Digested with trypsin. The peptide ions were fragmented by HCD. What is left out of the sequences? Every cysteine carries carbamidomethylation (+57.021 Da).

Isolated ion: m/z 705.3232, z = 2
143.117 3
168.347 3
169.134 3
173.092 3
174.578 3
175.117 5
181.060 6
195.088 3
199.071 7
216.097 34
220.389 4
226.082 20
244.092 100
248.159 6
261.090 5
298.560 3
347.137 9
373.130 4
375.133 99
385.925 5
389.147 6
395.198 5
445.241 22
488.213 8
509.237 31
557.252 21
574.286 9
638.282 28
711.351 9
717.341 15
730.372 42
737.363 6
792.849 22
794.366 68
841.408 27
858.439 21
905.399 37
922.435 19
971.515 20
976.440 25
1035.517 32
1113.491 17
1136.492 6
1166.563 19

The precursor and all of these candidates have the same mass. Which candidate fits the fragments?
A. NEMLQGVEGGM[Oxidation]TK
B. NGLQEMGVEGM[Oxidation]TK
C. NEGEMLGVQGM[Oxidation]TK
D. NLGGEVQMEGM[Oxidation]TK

A, sequence NEMLQGVEGGM[Oxidation]TK. Matches (b and y ions) = 12 for A, 3 for B, 4 for C and 2 for D.

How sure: confident
Annotated peaks: 216.097 (a2), 226.082 (b2-H2O), 244.092 (b2), 248.159 (y2), 261.090 (int EM), 347.137 (a3), 375.133 (b3), 395.198 (y3), 445.241 (y5-CH4SO), 488.213 (b4), 509.237 (y5), 574.286 (y6-CH4SO), 638.282 (y6), 730.372 (y8-CH4SO), 737.363 (y7), 794.366 (y8), 905.399 (y9-NH3), 922.435 (y9), 971.515 (y10-CH4SO), 1035.517 (y10), 1166.563 (y11)